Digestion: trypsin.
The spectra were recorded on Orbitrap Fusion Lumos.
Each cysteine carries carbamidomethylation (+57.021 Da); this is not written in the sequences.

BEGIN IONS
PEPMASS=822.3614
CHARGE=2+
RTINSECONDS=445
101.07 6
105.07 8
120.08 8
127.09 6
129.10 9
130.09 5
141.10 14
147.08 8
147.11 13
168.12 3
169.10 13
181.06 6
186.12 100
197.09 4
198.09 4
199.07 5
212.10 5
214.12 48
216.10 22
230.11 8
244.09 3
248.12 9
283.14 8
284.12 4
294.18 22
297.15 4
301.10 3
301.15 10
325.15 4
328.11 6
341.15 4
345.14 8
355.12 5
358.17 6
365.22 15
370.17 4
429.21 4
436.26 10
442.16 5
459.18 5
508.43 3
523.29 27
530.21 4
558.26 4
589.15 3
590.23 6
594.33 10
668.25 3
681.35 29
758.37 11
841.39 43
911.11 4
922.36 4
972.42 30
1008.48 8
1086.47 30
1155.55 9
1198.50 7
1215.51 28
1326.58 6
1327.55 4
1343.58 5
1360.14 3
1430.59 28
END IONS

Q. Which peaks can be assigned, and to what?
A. 147.11: y1, 294.18: y2, 365.22: y3, 436.26: y4, 523.29: y5, 594.33: y6, 681.35: y7, 841.39: y8, 972.42: y9, 1086.47: y10, 1215.51: y11, 1343.58: y12, 1430.59: y13, 214.12: b2, 301.15: b3, 429.21: b4, 129.10: y1-18, 130.09: y1-17, 1198.50: y11-17, 197.09: b2-17, 283.14: b3-18, 284.12: b3-17, 186.12: a2, 198.09: internal SQ-18, 212.10: internal ASA-18, 216.10: internal SQ, 230.11: internal ASA, 244.09: internal EN, 345.14: internal SQE, 459.18: internal SQEN, 101.07: imm Q, 120.08: imm F

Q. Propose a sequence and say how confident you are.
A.
1. NVSQENMCSASAAFK, 99%

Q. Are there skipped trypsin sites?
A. None.

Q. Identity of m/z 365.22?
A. The peak at m/z 365.22 is the ion y3, which here means the last 3 residues (AFK), charge 1+.